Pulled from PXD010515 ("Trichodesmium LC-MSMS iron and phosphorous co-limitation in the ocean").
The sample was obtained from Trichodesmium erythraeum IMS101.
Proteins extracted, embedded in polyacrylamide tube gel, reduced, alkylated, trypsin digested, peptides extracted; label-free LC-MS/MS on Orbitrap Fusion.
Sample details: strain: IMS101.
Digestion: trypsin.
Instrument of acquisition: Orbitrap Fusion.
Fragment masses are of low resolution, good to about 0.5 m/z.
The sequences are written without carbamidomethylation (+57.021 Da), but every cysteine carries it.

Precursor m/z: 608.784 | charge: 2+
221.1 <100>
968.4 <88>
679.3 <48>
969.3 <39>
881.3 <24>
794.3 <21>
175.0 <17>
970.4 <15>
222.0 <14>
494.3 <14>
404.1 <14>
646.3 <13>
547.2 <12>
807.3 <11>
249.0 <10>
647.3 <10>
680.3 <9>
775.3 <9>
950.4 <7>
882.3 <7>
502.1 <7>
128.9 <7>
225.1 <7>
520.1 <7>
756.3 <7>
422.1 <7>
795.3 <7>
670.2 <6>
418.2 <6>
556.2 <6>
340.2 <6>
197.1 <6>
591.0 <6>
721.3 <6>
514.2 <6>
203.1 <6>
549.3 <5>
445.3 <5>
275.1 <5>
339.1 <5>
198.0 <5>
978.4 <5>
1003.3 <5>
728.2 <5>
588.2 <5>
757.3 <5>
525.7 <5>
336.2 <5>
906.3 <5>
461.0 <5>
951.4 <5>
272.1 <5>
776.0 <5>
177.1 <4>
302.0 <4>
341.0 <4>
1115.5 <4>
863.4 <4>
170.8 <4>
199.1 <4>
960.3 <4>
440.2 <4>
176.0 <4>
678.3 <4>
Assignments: 175.0 [y1]; 221.1 [a2]; 249.0 [b2]; 336.2 [b3]; 340.2 [y6^2]; 494.3 [y4]; 520.1 [b5-18]; 679.3 [y6]; 680.3 [y6 M+1]; 794.3 [y7]; 795.3 [y7 M+1]; 863.4 [y8-18]; 881.3 [y8]; 882.3 [y8 M+1]; 950.4 [y9-18]; 968.4 [y9]; 969.3 [y9 M+1]; 1115.5 [y10]
Proposed peptide: TFSSDANGYVR
ID confidence: secure, 99%
Modifications: none
Chemical formula: C52H77N15O19
Observed mass: 1215.553 Da
Order not fixed by the main ion series: A6-N7, G8-V10